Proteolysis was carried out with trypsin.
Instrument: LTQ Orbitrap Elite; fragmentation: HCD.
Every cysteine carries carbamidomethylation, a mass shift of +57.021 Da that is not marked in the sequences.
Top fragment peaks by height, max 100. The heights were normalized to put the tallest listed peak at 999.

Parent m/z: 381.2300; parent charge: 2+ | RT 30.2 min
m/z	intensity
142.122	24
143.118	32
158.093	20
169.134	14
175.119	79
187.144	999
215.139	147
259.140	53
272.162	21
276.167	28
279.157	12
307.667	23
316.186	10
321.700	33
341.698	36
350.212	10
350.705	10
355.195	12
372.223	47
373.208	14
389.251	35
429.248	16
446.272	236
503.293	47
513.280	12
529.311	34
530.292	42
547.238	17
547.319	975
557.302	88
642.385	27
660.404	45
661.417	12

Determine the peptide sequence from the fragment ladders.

The precursor ion (m/z 381.2300, charge 2+) has a neutral mass of 760.445 Da.

y ladder as read from the C-terminus, with water plus a proton (19.018) as the base:
y1 175.119: +156.101 = R
y2 276.167: +101.048 = T
y3 389.251: +113.084 = L/I
y4 446.272: +57.021 = G
y5 547.319: +101.047 = T
y6 660.404: +113.085 = L/I
Last y ion to whole peptide (MH+): 101.05 = T

Here is the b series, read from the N-terminus and starting from a proton (1.007):
b2 215.139: +214.132 = possibly L/I + T
b3 316.186: +101.047 = T
b4 373.208: +57.022 = G
Remaining mass between the last b ion and MH+ - H2O: 370.23 = an unassigned stretch

TLTGLTR, calculated mass 760.444 Da, is the peptide that was matched. The steps do not tell L from I, so the letters chosen there are not shown by the ladders.

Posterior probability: 99%
Fragment ions:
158.09: y1-NH3
175.12: y1
187.14: a2
215.14: b2
259.14: y2-NH3
272.16: internal LTG
276.17: y2
316.19: b3
321.70: y6-H2O^2
355.20: b4-H2O
372.22: prec-H2O^2
373.21: b4
389.25: y3
429.25: y4-NH3
446.27: y4
529.31: y5-H2O
530.29: y5-NH3
547.32: y5
660.40: y6